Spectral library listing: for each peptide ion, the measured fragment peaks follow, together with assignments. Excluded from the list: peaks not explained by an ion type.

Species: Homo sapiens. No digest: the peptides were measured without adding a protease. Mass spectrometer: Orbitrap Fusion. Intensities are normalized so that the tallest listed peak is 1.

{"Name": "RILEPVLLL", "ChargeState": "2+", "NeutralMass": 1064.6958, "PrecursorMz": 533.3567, "mz": [84.04, 86.10, 102.05, 132.10, 185.16, 197.13, 213.16, 227.18, 245.19, 358.27, 383.28, 484.32, 495.29, 512.32, 554.39, 609.37, 680.45, 708.44, 793.53, 821.53, 906.61, 934.61], "intensity": [0.016, 0.507, 0.022, 0.088, 0.070, 0.013, 0.041, 0.017, 0.104, 0.013, 0.013, 0.021, 0.018, 0.137, 0.013, 0.027, 0.167, 0.357, 0.213, 1.000, 0.024, 0.586], "annotation": ["immonium E-H2O", "immonium L/I", "immonium E", "y1", "internal VL-CO", "internal PV", "internal VL", "y2-H2O", "y2", "y3", "b3", "a4", "b4-NH3", "b4", "y5", "b5", "a6", "b6", "a7", "b7", "a8", "b8"]}
Confidence: 0.99

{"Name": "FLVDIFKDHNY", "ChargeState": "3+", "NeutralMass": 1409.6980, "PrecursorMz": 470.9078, "mz": [110.07, 120.08, 136.08, 185.16, 187.11, 213.16, 215.10, 233.17, 252.11, 253.09, 261.16, 276.17, 279.10, 296.12, 328.19, 367.14, 433.18, 475.25, 528.26, 548.21, 676.30, 806.35, 823.37, 936.46, 1034.46, 1051.48, 1150.54, 1263.64, 1410.70], "intensity": [0.020, 0.452, 0.043, 0.056, 0.013, 0.014, 0.023, 0.185, 0.017, 0.036, 0.063, 0.011, 0.014, 0.015, 0.044, 0.014, 0.029, 0.012, 0.016, 0.023, 0.057, 0.018, 0.101, 0.066, 0.017, 0.137, 0.710, 0.279, 1.000], "annotation": ["immonium H", "immonium F", "immonium Y", "internal LV-CO", "internal VD-CO", "internal LV", "internal VD", "a2", "internal HN", "internal DH", "b2", "internal FK", "y2-NH3", "y2", "internal LVD", "internal DHN", "y3", "b4", "internal FKDH", "y4", "y5", "y6-NH3", "y6", "y7", "y8-NH3", "y8", "y9", "y10", "parent"]}
Confidence: 0.99

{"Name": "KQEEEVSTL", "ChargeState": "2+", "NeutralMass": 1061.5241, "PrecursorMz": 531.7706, "mz": [84.04, 84.08, 86.10, 101.07, 102.06, 132.10, 215.14, 233.15, 240.14, 257.16, 302.17, 320.18, 386.20, 387.15, 388.14, 406.70, 466.22, 515.25, 626.28, 644.29, 725.36, 743.36, 812.39, 830.40, 913.43, 931.44], "intensity": [0.106, 0.317, 0.601, 0.087, 0.081, 0.441, 0.109, 0.439, 0.084, 0.068, 0.075, 0.231, 0.044, 0.062, 0.048, 0.080, 0.088, 0.096, 0.091, 0.469, 0.113, 1.000, 0.306, 0.757, 0.786, 0.797], "annotation": ["immonium E-H2O", "immonium K-NH3", "immonium L/I", "immonium Q", "immonium E", "y1", "y2-H2O", "y2", "b2-NH3", "b2", "y3-H2O", "y3", "b3", "internal QEE", "internal EEE", "b7-H2O^2+", "b8^2+", "b4", "b5-H2O", "b5", "b6-H2O", "b6", "b7-H2O", "b7", "b8-H2O", "b8"]}
Confidence: 0.99

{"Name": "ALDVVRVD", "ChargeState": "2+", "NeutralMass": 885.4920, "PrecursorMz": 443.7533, "mz": [86.10, 112.09, 157.13, 185.13, 215.10, 229.12, 233.11, 256.18, 300.16, 355.25, 371.23, 372.19, 389.21, 399.22, 470.27, 488.28, 569.34, 587.35, 654.39, 684.37, 702.38, 815.46, 886.50], "intensity": [0.242, 0.011, 0.326, 0.157, 0.037, 0.017, 0.014, 0.011, 0.089, 0.018, 0.023, 0.026, 0.052, 0.032, 0.053, 0.189, 0.028, 0.222, 0.022, 0.016, 1.000, 0.056, 0.172], "annotation": ["immonium L/I", "immonium R-NH3", "a2", "b2", "y2-H2O", "internal LD", "y2", "internal VR", "b3", "internal VVR", "a4", "y3-NH3", "y3", "b4", "y4-H2O", "y4", "y5-H2O", "y5", "b6", "y6-H2O", "y6", "y7", "parent"]}
Confidence: 0.99